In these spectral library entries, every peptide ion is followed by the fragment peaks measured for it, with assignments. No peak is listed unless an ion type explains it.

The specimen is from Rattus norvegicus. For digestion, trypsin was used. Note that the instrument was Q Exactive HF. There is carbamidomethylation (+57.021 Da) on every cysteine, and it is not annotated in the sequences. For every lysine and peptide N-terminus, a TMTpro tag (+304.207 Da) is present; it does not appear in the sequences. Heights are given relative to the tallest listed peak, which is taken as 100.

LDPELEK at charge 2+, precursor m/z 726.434
<peaks>
	227.103 = 4 [int(PE)]
	305.214 = 28 [cleaved tag]
	342.129 = 3 [int(DPE)]
	390.304 = 15 [a1]
	418.298 = 28 [b1]
	451.320 = 39 [y1]
	505.332 = 4 [a2]
	533.325 = 86 [b2]
	580.362 = 16 [y2]
	693.447 = 16 [y3]
	731.427 = 2 [a4]
	759.414 = 23 [b4]
	822.490 = 4 [y4]
	844.508 = 2 [a5]
	872.506 = 6 [b5]
	901.530 = 4 [y5-H2O]
	919.542 = 100 [y5]
	1034.570 = 19 [y6]
	1451.869 = 68 [parent]
</peaks>
Chance of being right: 90%
Alternatives: IDPELEK [10%]

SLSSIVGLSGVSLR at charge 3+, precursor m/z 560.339
<peaks>
	175.119 = 27 [y1]
	305.214 = 37 [cleaved tag]
	392.247 = 14 [b1]
	505.331 = 14 [b2]
	531.328 = 33 [y5]
	574.353 = 11 [b3-H2O]
	592.363 = 17 [b3]
	618.357 = 53 [y6]
	661.383 = 57 [b4-H2O]
	679.395 = 87 [b4]
	731.441 = 17 [y7]
	764.485 = 13 [a5]
	774.469 = 18 [b5-H2O]
	788.462 = 100 [y8]
	792.479 = 48 [b5]
	887.531 = 38 [y9]
	948.569 = 18 [b7]
</peaks>
Chance of being right: 99%